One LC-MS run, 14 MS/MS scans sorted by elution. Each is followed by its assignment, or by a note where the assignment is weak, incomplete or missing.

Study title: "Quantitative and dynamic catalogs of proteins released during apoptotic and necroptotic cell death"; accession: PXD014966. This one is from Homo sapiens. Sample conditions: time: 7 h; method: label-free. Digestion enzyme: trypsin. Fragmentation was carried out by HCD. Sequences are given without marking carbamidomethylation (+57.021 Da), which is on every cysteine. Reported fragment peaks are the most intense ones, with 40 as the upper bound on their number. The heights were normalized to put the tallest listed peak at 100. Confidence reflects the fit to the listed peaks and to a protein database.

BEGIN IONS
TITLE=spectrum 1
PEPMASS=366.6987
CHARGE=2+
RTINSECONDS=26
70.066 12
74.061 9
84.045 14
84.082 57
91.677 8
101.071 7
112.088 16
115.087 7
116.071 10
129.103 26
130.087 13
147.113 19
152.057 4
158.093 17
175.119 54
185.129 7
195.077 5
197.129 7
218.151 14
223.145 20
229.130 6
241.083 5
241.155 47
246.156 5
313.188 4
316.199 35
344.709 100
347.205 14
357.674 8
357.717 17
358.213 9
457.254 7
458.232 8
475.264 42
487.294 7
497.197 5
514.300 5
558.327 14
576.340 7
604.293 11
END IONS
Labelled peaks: 147.113 y1 +K | 218.151 y2 +A | 604.293 y6 | 129.103 y1-H2O | 130.087 y1-NH3 | 84.045 immonium E-H2O | 84.082 immonium K-NH3
Best match: KAADEAK
Confidence in the match: 0.50
Alternatives: KDEAAAK (confidence 0.10); other (confidence 0.40)

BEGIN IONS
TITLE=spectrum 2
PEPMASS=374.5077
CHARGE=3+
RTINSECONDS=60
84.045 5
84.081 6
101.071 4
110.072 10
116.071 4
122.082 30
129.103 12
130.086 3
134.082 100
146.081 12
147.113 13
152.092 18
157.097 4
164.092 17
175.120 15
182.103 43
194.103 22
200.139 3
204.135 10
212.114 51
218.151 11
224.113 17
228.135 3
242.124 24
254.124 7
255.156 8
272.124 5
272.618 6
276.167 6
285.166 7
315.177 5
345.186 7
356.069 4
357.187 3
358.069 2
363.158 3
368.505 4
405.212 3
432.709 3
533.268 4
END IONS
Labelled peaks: 175.120 y1 +R | 276.167 y2 +T | 405.212 y3 +E | 533.268 y4 +Q | 432.709 y7^2+ +HGH | 194.103 y3-H2O^2+ | 101.071 a1 | 368.505 prec-H2O^3+ | 84.045 immonium E-H2O | 110.072 immonium H
Best match: QEHGHQETR
Confidence in the match: 0.90

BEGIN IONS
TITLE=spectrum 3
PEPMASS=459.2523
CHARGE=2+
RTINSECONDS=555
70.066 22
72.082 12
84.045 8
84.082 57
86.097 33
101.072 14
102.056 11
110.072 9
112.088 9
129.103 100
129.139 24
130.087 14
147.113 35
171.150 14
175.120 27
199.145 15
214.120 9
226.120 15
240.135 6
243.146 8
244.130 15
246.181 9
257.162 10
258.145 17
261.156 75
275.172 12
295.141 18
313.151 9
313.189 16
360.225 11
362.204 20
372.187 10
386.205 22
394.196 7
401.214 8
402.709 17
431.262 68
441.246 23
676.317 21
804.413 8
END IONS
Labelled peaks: 147.113 y1 +K | 676.317 y6 | 804.413 y7 +K | 402.709 y7^2+ | 129.103 y1-H2O | 130.087 y1-NH3 | 394.196 y7-NH3^2+ | 84.045 immonium E-H2O | 84.082 immonium K-NH3 | 86.097 immonium L/I | 102.056 immonium E
Best match: IKEEEAAK
Confidence in the match: 0.90

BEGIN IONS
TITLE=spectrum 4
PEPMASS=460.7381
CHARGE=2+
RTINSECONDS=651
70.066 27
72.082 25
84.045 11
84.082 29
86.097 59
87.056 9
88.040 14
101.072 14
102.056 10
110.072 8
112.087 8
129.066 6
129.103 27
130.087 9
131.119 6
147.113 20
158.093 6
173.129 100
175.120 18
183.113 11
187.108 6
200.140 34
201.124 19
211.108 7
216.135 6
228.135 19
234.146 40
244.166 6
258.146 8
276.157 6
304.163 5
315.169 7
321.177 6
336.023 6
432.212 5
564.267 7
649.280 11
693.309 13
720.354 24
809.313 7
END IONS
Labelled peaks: 147.113 y1 +K | 234.146 y2 +S | 187.108 b2 +SV | 129.103 y1-H2O | 130.087 y1-NH3 | 216.135 y2-H2O | 70.066 immonium P | 72.082 immonium V | 84.082 immonium K-NH3 | 87.056 immonium N
Best match: SVTTSNPSK
Confidence in the match: 0.30
Alternatives: SKDGEKEK (confidence 0.05); other (confidence 0.65)

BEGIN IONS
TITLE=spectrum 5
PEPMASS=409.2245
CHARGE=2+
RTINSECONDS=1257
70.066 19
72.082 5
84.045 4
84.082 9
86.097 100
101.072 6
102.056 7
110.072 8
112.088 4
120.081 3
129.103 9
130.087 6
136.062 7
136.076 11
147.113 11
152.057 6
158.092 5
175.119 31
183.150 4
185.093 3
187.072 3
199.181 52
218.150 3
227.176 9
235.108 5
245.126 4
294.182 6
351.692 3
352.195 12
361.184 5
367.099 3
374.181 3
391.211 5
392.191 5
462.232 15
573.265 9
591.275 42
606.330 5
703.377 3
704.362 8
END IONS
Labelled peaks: 175.119 y1 +R | 361.184 y3 +GE | 462.232 y4 +T | 591.275 y5 +E | 704.362 y6 +I | 227.176 b2 +LI | 158.092 y1-NH3 | 573.265 y5-H2O | 199.181 a2 | 187.072 internal GE | 84.045 immonium E-H2O | 86.097 immonium L/I | 102.056 immonium E | 112.088 immonium R-NH3
Best match: LIETGER
Confidence in the match: 0.90

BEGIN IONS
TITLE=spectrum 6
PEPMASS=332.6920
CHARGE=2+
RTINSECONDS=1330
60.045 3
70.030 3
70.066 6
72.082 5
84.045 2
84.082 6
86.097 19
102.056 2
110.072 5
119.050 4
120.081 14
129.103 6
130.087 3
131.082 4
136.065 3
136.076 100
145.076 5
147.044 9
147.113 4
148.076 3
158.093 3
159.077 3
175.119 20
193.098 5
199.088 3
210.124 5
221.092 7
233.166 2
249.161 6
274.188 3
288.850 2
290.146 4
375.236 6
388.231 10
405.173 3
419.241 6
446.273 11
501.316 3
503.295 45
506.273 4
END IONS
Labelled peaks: none
Best match: not identified

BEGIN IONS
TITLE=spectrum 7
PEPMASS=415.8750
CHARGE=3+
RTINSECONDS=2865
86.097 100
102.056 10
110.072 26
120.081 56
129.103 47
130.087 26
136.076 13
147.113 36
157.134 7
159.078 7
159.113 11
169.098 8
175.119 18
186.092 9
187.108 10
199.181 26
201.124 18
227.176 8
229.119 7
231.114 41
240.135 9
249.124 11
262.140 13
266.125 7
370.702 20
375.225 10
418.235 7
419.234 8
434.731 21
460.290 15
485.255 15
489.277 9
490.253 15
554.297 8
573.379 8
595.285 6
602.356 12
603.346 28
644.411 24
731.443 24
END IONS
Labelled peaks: 147.113 y1 +K | 262.140 y2 +D | 375.225 y3 +I | 490.253 y4 +D | 370.702 y6^2+ +HI | 434.731 y8^2+ +GA | 485.255 y9^2+ +T | 129.103 y1-H2O | 130.087 y1-NH3 | 102.056 a1 | 249.124 a2 | 159.078 internal TG | 201.124 internal ID-CO | 229.119 internal ID | 266.125 internal GAH | 86.097 immonium L/I | 110.072 immonium H | 120.081 immonium F
Best match: EFTGAHIDIDK
Confidence in the match: 0.99

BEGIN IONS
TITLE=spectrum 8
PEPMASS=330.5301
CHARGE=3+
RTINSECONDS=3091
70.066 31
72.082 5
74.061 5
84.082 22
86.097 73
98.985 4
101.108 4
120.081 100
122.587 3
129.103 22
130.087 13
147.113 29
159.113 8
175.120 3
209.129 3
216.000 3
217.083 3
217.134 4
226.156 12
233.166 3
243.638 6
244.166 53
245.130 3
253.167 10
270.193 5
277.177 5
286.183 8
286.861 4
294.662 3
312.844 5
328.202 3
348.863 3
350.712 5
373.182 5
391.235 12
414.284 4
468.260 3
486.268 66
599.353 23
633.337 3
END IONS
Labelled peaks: 147.113 y1 +K | 74.061 y1^2+ | 244.166 y2 +P | 122.587 y2^2+ | 391.235 y3 +F | 270.193 b2 +LR | 486.268 b4 +TD | 243.638 b4^2+ | 599.353 b5 +L | 129.103 y1-H2O | 130.087 y1-NH3 | 226.156 y2-H2O | 253.167 b2-NH3 | 468.260 b4-H2O | 217.083 internal TD | 217.134 internal FP-CO | 245.130 internal FP | 373.182 internal RTD | 70.066 immonium P | 84.082 immonium K-NH3 | 86.097 immonium L/I | 101.108 immonium K | 120.081 immonium F
Best match: LRTDLFPK
Confidence in the match: 0.99

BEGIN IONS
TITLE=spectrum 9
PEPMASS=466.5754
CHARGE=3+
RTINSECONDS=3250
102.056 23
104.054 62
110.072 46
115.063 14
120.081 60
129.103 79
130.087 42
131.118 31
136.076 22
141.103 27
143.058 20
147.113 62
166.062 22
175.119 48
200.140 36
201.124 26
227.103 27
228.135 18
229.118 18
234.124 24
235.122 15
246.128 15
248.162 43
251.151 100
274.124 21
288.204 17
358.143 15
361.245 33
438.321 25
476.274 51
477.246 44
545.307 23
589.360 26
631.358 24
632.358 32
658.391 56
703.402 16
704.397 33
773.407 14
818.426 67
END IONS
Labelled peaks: 147.113 y1 +K | 248.162 y2 +T | 361.245 y3 +L | 476.274 y4 +D | 589.360 y5 +L | 703.402 y6 +N | 251.151 b2 +LH | 477.246 b4 +PE | 129.103 y1-H2O | 130.087 y1-NH3 | 773.407 y7-NH3 | 358.143 internal PEM | 102.056 immonium E | 104.054 immonium M | 110.072 immonium H
Best match: LHPEMSNLDLTK
Confidence in the match: 0.99

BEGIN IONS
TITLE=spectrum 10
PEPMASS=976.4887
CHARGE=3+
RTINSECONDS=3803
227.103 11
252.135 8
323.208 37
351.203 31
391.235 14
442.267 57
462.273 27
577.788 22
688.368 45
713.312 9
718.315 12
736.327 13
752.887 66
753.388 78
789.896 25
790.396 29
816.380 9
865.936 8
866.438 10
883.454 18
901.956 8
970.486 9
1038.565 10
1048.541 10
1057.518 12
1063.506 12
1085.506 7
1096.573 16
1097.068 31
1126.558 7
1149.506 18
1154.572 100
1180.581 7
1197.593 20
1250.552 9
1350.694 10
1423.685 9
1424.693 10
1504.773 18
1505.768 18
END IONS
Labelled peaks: 442.267 y4 | 883.454 y8 | 970.486 y9 +S | 1057.518 y10 +S | 1154.572 y11 +P | 577.788 y11^2+ | 1350.694 y13 +PV | 1504.773 y15 +PG | 752.887 y15^2+ | 865.936 y17^2+ +PE | 1096.573 y22^2+ | 736.327 b8 | 1126.558 b12 | 1197.593 b13 +A | 1423.685 b15 +PE | 718.315 b8-H2O | 227.103 internal PE | 252.135 internal PGP | 351.203 internal PGPV | 391.235 internal PPPV | 462.273 internal PPPVA | 753.388 y15^2+ isotope | 866.438 y17^2+ isotope | 1097.068 y22^2+ isotope | 1424.693 b15 isotope | 1505.768 y15 isotope
Best match: YGGSVGSQPPPVAPEPGPVPSSPSQEPPTK
Confidence in the match: 0.90

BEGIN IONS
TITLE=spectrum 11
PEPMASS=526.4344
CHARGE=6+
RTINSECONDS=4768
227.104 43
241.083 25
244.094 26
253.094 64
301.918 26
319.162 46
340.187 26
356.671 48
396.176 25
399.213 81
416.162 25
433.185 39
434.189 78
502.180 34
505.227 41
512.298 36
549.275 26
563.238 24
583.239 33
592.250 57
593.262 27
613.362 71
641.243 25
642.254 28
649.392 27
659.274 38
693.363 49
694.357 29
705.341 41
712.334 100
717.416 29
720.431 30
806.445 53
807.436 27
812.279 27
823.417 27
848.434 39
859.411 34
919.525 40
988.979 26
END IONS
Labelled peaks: 399.213 y3 +SHR | 512.298 y4 +I | 988.979 y19^2+ | 705.341 y20^3+ +H
Best match: NVGMPIAMLLHTDGAHERPGGDATVTISHR
Confidence in the match: 0.60
Alternatives: other (confidence 0.40)

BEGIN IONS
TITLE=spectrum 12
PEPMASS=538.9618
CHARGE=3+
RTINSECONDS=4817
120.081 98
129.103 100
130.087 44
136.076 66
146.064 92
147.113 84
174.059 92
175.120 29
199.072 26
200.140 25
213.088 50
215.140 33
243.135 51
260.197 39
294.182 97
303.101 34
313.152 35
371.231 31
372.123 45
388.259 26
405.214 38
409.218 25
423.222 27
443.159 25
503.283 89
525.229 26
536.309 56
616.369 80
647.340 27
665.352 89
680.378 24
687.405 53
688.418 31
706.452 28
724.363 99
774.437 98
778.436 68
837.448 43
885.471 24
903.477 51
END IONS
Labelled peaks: none
Best match: no confident match

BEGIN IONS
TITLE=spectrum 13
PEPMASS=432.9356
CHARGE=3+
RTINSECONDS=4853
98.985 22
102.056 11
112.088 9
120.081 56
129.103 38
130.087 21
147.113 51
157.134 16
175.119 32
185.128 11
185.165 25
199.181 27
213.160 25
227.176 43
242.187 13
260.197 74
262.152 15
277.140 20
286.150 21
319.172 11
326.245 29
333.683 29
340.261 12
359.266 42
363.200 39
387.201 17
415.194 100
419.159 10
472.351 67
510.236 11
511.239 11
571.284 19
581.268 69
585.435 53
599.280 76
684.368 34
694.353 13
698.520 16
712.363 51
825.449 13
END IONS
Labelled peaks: 147.113 y1 +K | 260.197 y2 +L | 359.266 y3 +V | 472.351 y4 +L | 585.435 y5 +L | 698.520 y6 +L | 286.150 b2 +RE | 415.194 b3 +E | 599.280 b5 +PS | 712.363 b6 +L | 825.449 b7 +L | 129.103 y1-H2O | 130.087 y1-NH3 | 242.187 y2-H2O | 581.268 b5-H2O | 694.353 b6-H2O | 387.201 a3 | 571.284 a5 | 684.368 a6 | 185.165 internal LV-CO | 199.181 internal LL-CO | 213.160 internal LV | 227.176 internal LL | 326.245 internal LLV | 340.261 internal LLL | 102.056 immonium E | 112.088 immonium R-NH3
Best match: REEPSLLLVLK
Confidence in the match: 0.99

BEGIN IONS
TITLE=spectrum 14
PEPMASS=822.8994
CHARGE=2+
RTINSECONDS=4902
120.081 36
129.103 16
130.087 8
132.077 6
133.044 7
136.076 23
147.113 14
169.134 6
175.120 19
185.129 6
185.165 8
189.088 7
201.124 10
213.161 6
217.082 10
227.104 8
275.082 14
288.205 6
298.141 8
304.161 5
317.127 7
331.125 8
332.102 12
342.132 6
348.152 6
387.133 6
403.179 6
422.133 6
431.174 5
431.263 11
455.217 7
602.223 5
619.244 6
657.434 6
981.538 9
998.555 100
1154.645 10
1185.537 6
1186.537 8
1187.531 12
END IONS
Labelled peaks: 147.113 y1 +K | 431.263 y4 +NGL | 657.434 y6 +LL | 998.555 y9 +PED | 1154.645 y11 +GV | 217.082 b2 +SE | 331.125 b3 +N | 129.103 y1-H2O | 130.087 y1-NH3 | 189.088 a2 | 317.127 internal CGV | 332.102 internal NCG | 342.132 internal PED | 431.174 internal NCGV | 455.217 internal PEDL | 133.044 immonium C(cam)
Best match: SENCGVPEDLLNGLK
Confidence in the match: 0.99